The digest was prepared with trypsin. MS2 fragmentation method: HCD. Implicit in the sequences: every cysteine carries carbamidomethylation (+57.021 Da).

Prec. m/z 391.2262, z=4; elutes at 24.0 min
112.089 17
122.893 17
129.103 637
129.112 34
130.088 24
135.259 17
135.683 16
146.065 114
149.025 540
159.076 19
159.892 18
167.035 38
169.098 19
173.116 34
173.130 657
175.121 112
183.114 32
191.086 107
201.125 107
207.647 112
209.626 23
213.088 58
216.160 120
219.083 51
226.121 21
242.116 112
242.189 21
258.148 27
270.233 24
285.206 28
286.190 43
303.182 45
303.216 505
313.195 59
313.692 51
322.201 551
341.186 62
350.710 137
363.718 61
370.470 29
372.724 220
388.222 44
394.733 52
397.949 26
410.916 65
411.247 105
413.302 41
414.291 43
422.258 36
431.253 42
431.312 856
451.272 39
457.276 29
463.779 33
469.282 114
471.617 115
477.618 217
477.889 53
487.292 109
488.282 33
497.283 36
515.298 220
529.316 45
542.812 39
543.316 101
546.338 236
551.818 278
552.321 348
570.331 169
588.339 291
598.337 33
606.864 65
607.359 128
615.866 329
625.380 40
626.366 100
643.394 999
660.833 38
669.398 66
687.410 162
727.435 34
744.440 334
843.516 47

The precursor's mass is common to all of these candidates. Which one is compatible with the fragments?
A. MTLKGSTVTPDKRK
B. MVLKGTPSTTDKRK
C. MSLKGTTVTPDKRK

MSLKGTTVTPDKRK, choice C. The number of matched b and y ions is 11 for A, 6 for B and 15 for C.

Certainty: 99%
Marked peaks:
m/z 303.22: y2+ +RK
m/z 431.31: y3+ +K
m/z 216.16: y3++
m/z 546.34: y4+ +D
m/z 643.39: y5+ +P
m/z 322.20: y5++
m/z 744.44: y6+ +T
m/z 372.72: y6++
m/z 843.52: y7+ +V
m/z 422.26: y7++
m/z 551.82: y10++ +GTT
m/z 615.87: y11++ +K
m/z 410.92: y11+++
m/z 477.62: y13+++ +SL
m/z 219.08: b2+ +MS
m/z 129.10: y1-H2O+
m/z 130.09: y1-NH3+
m/z 285.21: y2-H2O+
m/z 286.19: y2-NH3+
m/z 413.30: y3-H2O+
m/z 207.65: y3-NH3++
m/z 529.32: y4-NH3+
m/z 625.38: y5-H2O+
m/z 626.37: y5-NH3+
m/z 313.20: y5-H2O++
m/z 363.72: y6-H2O++
m/z 463.78: y8-H2O++
m/z 542.81: y10-H2O++
m/z 606.86: y11-H2O++
m/z 607.36: y11-NH3++
m/z 191.09: a2+
m/z 159.08: int. GT
m/z 173.13: int. SL-CO
m/z 183.11: int. SL-H2O
m/z 201.13: int. SL
m/z 213.09: int. PD
m/z 242.19: int. LK
m/z 341.19: int. PDK
m/z 388.22: int. KGTT
m/z 497.28: int. PDKR
m/z 112.09: imm. R-NH3
m/z 552.32: y10++ M+1